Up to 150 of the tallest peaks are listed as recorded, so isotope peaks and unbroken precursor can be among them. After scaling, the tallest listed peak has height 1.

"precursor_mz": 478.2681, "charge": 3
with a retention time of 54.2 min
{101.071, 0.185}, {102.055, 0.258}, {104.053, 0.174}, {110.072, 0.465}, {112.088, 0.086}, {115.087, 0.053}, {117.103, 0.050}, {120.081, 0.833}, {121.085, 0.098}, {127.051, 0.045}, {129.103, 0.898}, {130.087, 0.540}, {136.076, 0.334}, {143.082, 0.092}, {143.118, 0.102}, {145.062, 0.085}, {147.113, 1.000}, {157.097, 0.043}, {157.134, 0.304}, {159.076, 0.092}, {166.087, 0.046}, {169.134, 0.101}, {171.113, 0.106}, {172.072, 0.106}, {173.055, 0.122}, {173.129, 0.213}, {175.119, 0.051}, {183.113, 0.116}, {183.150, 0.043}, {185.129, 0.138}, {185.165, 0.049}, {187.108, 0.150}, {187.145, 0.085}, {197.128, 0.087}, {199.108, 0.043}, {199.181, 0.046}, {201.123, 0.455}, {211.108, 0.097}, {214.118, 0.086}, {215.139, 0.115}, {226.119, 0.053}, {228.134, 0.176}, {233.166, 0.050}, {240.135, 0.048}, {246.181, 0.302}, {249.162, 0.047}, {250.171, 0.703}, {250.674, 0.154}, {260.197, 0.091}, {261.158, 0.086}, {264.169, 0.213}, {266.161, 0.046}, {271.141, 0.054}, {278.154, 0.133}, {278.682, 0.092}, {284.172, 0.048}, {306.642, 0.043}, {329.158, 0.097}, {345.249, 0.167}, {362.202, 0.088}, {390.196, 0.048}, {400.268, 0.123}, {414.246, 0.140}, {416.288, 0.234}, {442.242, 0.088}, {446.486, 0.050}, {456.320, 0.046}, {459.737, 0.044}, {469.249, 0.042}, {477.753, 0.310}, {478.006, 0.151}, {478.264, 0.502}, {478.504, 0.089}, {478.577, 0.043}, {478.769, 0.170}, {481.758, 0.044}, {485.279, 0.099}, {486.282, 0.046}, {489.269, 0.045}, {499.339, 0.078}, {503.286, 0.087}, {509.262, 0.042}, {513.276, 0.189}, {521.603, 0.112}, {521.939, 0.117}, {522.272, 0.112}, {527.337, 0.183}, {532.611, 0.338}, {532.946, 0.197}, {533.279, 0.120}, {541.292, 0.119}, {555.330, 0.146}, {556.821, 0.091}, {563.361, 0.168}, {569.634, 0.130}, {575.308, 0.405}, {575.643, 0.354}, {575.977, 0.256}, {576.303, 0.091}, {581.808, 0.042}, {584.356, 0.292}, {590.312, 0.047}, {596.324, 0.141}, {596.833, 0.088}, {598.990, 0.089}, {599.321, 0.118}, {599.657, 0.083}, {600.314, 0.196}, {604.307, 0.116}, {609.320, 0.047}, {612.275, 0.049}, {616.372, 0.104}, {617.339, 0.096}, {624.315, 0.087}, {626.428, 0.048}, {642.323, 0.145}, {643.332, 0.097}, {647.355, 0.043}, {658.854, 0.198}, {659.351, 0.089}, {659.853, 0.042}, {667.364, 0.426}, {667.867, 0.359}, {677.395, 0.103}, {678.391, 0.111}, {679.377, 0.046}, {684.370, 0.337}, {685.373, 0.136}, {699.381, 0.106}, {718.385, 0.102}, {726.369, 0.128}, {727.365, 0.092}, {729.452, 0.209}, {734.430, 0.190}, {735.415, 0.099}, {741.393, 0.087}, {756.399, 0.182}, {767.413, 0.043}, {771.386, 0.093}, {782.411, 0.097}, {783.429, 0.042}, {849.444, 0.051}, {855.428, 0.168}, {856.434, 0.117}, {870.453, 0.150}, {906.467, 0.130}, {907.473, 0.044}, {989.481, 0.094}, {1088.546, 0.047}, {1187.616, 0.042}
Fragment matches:
  147.113 y1 +K
  246.181 y2 +V
  345.249 y3 +V
  173.129 y3^2
  416.288 y4 +A
  563.361 y5 +F
  677.395 y6 +N
  734.430 y7 +G
  849.444 y8 +D
  906.467 y9 +G
  667.364 y13^2
  157.097 b2 +VG
  414.246 b4 +RT
  527.337 b5 +I
  264.169 b5^2
  584.356 b6 +G
  699.381 b7 +D
  756.399 b8 +G
  870.453 b9 +N
  509.262 b10^2 +F
  1088.546 b11 +A
  1187.616 b12 +V
  130.087 y1-NH3
  658.854 y13-NH3^2
  284.172 b6-NH3^2
  129.103 a2
  499.339 a5
  112.088 Imm-R-NH3
  120.081 Imm-F
  121.085 Imm-F isotope
  659.351 y13-NH3^2 isotope
  659.853 y13-NH3^2 2nd isotope
  667.867 y13^2 isotope
  907.473 y9 isotope
Hits:
* VGRTIGDGNFAVVK (prob. 99%)
Bonds covered: 12 of 13 | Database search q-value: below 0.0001 | Protein's organism: Mus musculus | Measured neutral mass: 1431.782 Da | Order not fixed by the main ion series: R3-T4

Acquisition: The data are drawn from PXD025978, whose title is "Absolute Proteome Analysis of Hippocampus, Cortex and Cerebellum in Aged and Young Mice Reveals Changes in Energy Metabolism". This one is from Mus musculus. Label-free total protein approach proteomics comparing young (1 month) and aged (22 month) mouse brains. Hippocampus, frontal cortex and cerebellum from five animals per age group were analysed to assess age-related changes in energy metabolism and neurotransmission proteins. Conditions of this sample: strain: C57BL/10J; extract: SDS lysate, MED FASP LysC and trypsin digest. The sample was digested using trypsin. MS2 spectra: HCD, acquired on Q Exactive HF.